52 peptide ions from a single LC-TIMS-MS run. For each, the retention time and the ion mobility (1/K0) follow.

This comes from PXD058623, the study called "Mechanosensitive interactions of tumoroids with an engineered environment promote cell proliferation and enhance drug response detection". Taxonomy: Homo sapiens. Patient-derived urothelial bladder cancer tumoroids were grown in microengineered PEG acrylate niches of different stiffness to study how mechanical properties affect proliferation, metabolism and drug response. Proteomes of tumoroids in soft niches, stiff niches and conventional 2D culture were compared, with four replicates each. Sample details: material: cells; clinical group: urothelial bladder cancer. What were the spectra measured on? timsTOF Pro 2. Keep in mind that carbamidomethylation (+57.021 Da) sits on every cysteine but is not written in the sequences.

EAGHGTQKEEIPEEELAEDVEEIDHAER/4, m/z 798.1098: 31.8 min, 1/K0 0.982
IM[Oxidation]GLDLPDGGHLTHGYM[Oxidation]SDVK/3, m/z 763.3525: 24.2 min, 1/K0 0.906
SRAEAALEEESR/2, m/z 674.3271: 9.4 min, 1/K0 0.910
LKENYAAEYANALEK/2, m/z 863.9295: 23.0 min, 1/K0 1.068
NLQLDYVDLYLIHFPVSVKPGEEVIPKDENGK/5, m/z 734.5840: 40.6 min, 1/K0 0.969
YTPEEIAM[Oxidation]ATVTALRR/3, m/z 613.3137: 36.6 min, 1/K0 0.864
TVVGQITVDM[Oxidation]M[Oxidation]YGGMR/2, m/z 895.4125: 26.3 min, 1/K0 1.056
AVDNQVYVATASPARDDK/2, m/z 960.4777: 14.7 min, 1/K0 1.132
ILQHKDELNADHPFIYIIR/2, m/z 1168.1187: 28.5 min, 1/K0 1.234
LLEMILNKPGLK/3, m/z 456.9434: 29.7 min, 1/K0 0.763
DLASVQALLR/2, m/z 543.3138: 35.8 min, 1/K0 0.825
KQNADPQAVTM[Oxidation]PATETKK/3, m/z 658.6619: 7.3 min, 1/K0 0.899
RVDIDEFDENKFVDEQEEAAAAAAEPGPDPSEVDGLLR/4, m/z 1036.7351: 36.5 min, 1/K0 1.102
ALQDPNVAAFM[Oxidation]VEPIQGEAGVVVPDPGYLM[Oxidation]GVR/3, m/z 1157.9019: 40.5 min, 1/K0 1.128
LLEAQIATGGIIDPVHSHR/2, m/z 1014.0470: 27.4 min, 1/K0 1.199
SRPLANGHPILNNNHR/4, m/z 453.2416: 8.5 min, 1/K0 0.768
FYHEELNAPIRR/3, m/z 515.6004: 15.7 min, 1/K0 0.795
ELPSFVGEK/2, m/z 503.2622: 23.6 min, 1/K0 0.827
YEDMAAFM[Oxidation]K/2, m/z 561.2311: 18.9 min, 1/K0 0.848
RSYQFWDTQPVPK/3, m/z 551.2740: 24.2 min, 1/K0 0.801
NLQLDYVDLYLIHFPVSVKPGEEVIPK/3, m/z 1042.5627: 42.0 min, 1/K0 1.143
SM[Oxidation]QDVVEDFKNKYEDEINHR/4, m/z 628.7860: 26.3 min, 1/K0 0.823
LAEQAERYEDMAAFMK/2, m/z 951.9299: 28.3 min, 1/K0 1.114
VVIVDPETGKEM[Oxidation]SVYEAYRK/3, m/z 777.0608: 21.7 min, 1/K0 0.995
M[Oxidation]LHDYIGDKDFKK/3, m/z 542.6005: 12.7 min, 1/K0 0.802
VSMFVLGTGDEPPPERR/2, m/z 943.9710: 27.5 min, 1/K0 1.139
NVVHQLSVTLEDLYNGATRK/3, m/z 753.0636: 39.4 min, 1/K0 0.982
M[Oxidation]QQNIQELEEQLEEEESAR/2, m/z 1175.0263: 33.2 min, 1/K0 1.190
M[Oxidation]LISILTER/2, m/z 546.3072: 31.3 min, 1/K0 0.860
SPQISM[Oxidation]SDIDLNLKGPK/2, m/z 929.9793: 24.0 min, 1/K0 1.142
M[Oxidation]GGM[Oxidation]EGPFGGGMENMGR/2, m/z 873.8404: 23.4 min, 1/K0 1.034
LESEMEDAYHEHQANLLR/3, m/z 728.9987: 21.0 min, 1/K0 0.917
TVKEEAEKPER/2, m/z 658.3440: 4.7 min, 1/K0 0.887
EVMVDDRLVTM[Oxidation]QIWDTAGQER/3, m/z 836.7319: 33.9 min, 1/K0 1.011
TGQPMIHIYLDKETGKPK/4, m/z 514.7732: 19.4 min, 1/K0 0.788
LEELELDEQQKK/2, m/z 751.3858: 16.7 min, 1/K0 1.023
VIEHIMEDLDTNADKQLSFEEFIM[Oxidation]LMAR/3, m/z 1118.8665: 41.6 min, 1/K0 1.216
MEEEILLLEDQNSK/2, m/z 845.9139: 32.1 min, 1/K0 1.060
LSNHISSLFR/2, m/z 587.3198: 23.0 min, 1/K0 0.898
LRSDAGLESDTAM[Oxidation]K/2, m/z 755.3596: 9.2 min, 1/K0 0.983
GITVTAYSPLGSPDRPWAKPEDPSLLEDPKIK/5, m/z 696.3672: 31.9 min, 1/K0 0.969
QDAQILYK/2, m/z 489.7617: 15.2 min, 1/K0 0.807
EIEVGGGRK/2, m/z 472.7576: 6.3 min, 1/K0 0.793
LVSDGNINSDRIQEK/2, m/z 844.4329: 12.6 min, 1/K0 1.038
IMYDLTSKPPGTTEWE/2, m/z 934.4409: 30.9 min, 1/K0 1.105
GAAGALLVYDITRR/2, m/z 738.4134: 31.6 min, 1/K0 1.030
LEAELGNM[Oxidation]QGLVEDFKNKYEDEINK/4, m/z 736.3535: 32.1 min, 1/K0 0.913
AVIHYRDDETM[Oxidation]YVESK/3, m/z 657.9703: 13.8 min, 1/K0 0.875
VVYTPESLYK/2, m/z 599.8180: 23.6 min, 1/K0 0.896
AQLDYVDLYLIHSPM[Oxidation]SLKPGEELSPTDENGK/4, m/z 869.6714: 35.2 min, 1/K0 0.966
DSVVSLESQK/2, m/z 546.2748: 15.9 min, 1/K0 0.818
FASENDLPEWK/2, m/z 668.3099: 26.4 min, 1/K0 0.931